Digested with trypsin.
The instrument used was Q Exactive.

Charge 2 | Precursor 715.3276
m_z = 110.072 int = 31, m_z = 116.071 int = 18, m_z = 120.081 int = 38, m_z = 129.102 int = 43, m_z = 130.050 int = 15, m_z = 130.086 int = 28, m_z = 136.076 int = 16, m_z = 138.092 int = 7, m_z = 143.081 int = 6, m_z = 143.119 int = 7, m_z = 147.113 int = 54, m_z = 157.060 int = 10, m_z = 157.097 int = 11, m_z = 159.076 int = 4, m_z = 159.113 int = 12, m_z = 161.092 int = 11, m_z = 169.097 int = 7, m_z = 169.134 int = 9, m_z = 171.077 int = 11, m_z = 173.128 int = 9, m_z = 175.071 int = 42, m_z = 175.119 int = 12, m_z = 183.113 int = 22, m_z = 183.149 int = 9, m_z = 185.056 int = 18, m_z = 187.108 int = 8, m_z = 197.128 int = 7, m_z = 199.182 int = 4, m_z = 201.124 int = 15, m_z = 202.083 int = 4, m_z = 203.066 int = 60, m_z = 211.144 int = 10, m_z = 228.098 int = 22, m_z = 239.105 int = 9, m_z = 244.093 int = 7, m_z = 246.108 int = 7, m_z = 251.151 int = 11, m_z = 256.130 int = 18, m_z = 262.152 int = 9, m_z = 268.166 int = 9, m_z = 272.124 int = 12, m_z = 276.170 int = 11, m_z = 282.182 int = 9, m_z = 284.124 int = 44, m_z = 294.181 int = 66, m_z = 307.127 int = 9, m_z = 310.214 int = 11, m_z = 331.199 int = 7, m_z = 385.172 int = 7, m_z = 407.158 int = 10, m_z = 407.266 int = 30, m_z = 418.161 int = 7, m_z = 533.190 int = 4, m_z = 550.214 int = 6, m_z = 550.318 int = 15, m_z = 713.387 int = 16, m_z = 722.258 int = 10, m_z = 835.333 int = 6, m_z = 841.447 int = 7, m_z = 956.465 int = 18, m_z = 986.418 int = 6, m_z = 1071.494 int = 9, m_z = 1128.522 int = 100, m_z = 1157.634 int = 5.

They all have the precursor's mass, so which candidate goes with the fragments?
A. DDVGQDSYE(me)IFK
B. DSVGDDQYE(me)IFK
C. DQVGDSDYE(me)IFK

Chosen: B (DSVGDDQYE(me)IFK). b and y ions matched: 5 for A, 10 for B and 6 for C.

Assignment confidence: 0.90
Assignments: imm. F 120.081 | y1-H2O 129.102 | y1-NH3 130.086 | imm. Y 136.076 | y1 147.113 | VG internal 157.097 | SV-CO internal 159.113 | SV-H2O internal 169.097 | a2 175.071 | b2-H2O 185.056 | SV internal 187.108 | b2 203.066 | DQ internal 244.093 | VGD internal 272.124 | y2-H2O 276.170 | b3-H2O 284.124 | y2 294.181 | YE(me) internal 307.127 | DQY internal 407.158 | y3 407.266 | DQYE(me) internal 550.214 | y4 550.318 | y5 713.387 | y6 841.447 | y7 956.465 | y8 1071.494 | y9 1128.522